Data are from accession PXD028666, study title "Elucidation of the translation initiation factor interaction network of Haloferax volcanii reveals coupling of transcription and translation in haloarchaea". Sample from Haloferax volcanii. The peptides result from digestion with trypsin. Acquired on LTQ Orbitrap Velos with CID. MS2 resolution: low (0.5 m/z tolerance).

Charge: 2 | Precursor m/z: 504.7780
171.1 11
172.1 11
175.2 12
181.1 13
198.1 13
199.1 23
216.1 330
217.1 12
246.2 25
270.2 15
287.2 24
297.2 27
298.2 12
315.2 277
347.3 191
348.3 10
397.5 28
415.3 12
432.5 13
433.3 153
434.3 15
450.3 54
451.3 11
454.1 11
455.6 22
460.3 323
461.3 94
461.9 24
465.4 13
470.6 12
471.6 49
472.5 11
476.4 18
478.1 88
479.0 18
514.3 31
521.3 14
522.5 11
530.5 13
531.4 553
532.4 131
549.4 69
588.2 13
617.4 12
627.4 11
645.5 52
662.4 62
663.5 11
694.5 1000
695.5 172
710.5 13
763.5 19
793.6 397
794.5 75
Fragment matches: 246.2 -> y2; 347.3 -> y3; 460.3 -> y4; 531.4 -> y5; 694.5 -> y6; 793.6 -> y7; 397.5 -> y7^2+; 216.1 -> b2; 315.2 -> b3; 478.1 -> b4; 549.4 -> b5; 662.4 -> b6; 514.3 -> y5-NH3; 199.1 -> b2-NH3; 297.2 -> b3-H2O; 645.5 -> b6-NH3; 287.2 -> a3; 450.3 -> a4; 479.0 -> b4 isotope; 532.4 -> y5 isotope; 663.5 -> b6 isotope; 695.5 -> y6 isotope; 794.5 -> y7 isotope
Matches:
#1 TNVYAITAR, very high
Explained intensity: 85%
Cleavages seen: 6 of 8
Neutral mass: 1007.541 Da